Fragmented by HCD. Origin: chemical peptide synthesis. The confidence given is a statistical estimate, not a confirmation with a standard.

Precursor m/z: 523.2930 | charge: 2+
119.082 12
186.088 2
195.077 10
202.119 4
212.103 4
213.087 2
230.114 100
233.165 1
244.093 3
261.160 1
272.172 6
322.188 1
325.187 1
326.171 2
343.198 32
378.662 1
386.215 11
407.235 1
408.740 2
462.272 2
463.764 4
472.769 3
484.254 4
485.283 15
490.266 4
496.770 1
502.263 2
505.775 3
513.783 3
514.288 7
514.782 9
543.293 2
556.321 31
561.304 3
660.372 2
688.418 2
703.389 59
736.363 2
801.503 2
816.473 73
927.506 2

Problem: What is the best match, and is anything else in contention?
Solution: TQLFAVNPR
Est. probability: 0.99

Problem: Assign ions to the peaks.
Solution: {"272.172": "y2", "386.215": "y3", "485.283": "y4", "556.321": "y5", "703.389": "y6", "816.473": "y7", "408.740": "y7 2+", "472.769": "y8 2+", "230.114": "b2", "343.198": "b3", "490.266": "b4", "561.304": "b5", "660.372": "b6", "927.506": "y8-NH3", "212.103": "b2-H2O", "213.087": "b2-NH3", "325.187": "b3-H2O", "326.171": "b3-NH3", "543.293": "b5-H2O", "202.119": "a2", "462.272": "a4", "514.288": "precursor-H2O 2+", "514.782": "precursor-NH3 2+", "233.165": "internal-LF-CO", "261.160": "internal-LF"}

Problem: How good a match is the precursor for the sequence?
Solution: Expected m/z 523.2931; deviation -0.2 ppm.

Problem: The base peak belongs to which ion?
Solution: The ion at m/z 230.114 is b2, corresponding to the first 2 residues (TQ), charge 1+.

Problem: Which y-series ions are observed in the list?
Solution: y2, y3, y4, y5, y6, y7 and y8.

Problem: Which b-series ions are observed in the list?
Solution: b2, b3, b4, b5 and b6.